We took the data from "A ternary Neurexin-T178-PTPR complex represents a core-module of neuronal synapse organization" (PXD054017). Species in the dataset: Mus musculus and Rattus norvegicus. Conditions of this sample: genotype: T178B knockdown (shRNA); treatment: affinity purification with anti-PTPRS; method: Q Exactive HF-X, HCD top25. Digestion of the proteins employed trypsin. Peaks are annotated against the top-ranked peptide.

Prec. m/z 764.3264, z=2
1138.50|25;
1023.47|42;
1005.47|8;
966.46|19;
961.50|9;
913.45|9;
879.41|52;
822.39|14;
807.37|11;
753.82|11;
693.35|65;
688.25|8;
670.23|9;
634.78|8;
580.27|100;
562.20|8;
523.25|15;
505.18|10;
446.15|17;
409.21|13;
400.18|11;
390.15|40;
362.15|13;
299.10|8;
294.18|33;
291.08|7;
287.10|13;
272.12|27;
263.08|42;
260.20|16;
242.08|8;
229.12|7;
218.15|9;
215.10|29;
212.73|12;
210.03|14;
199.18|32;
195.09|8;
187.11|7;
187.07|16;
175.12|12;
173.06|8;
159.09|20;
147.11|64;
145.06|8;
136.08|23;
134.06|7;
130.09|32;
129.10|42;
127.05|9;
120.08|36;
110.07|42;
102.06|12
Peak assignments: 102.06 E immonium, 120.08 F immonium, 127.05 internal GS-H2O, 129.10 y1-H2O, 130.09 y1-NH3, 145.06 internal GS, 147.11 y1, 173.06 internal DG, 187.07 internal GE, 187.11 internal VD-CO, 215.10 internal VD, 263.08 a2, 272.12 internal VDG, 287.10 internal GND, 291.08 b2, 294.18 y2, 362.15 a3, 390.15 b3, 400.18 internal IGND, 409.21 y3, 505.18 b4, 523.25 y4, 562.20 b5, 580.27 y5, 688.25 b7-H2O, 693.35 y6, 822.39 y7, 879.41 y8, 966.46 y9, 1005.47 y10-H2O, 1023.47 y10, 1138.50 y11
Putative IDs:
1) C(pyrocam)FVDGSGEIGNDFK: 75%
Observed mass: 1526.638 Da